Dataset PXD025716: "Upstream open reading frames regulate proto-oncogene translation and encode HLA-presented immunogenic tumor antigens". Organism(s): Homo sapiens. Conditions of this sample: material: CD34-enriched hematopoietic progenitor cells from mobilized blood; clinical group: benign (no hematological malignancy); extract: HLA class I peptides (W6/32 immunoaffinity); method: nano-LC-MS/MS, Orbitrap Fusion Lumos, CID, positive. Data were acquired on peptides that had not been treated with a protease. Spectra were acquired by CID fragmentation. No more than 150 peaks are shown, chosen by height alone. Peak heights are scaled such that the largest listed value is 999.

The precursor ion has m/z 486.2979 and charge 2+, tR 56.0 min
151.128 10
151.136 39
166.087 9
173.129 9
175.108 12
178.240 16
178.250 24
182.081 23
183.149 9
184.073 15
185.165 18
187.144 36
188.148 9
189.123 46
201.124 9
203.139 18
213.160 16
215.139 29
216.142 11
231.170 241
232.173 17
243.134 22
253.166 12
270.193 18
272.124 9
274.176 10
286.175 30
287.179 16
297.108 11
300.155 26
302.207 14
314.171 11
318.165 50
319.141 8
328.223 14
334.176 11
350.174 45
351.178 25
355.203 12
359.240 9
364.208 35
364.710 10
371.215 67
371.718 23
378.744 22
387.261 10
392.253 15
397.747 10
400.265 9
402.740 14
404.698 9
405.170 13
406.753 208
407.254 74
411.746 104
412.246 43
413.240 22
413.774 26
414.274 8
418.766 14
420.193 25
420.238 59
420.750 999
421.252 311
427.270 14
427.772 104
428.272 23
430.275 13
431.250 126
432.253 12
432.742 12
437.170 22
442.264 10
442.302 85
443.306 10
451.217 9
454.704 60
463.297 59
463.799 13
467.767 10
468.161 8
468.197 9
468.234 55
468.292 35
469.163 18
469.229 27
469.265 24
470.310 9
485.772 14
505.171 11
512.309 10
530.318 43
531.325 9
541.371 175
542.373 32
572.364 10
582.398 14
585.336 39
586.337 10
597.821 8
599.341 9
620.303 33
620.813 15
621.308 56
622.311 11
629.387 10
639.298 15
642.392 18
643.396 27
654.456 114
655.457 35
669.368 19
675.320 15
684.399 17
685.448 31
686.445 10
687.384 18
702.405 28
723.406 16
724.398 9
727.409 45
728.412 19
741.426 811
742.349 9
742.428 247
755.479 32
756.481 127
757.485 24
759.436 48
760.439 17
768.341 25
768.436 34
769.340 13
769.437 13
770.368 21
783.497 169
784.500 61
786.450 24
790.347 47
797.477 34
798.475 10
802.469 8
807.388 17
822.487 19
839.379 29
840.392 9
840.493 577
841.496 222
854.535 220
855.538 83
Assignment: LRISDGVVL (good, 85%); or LRTAVAEVL (speculative, 15%)
Modified residues: none
Chemical formula: C43H78N12O13
Precursor error: +0.1 ppm
Explained intensity: 50%
Source protein: 116 kDa U5 small nuclear ribonucleoprotein component (EFTUD2, Q15029)
Location: 219-227
Taxon: Homo sapiens
Precursor neutral mass: 970.581 Da
Residues whose order the peaks leave open: L1-R2, I3-S4, G6-V7
Matched peaks (first sequence):
int IS-28 173.129
int IS 201.124
y2-18 213.160
y2 231.170
y2 13C 232.173
b2-17 253.166
b2 270.193
int DGV 272.124
b7^2 371.215
b7^2 13C 371.718
y4 387.261
b8-18^2 411.746
b8-18^2 13C 412.246
b8^2 420.750
b8^2 13C 421.252
b4 470.310
b5 585.336
b5 13C 586.337
y7-18 684.399
y7 702.405
b7-17 724.398
b7 741.426
b7 13C 742.428
b8-18 822.487
b8 840.493
b8 13C 841.496
Looks chimeric with: KLTVVLEAV (2+), giving y2 189.123, y3 318.165, y4 431.250, b4 442.302, y5 530.318, b5 541.371, y6 629.387, b6 654.456, b7 783.497, b8 854.535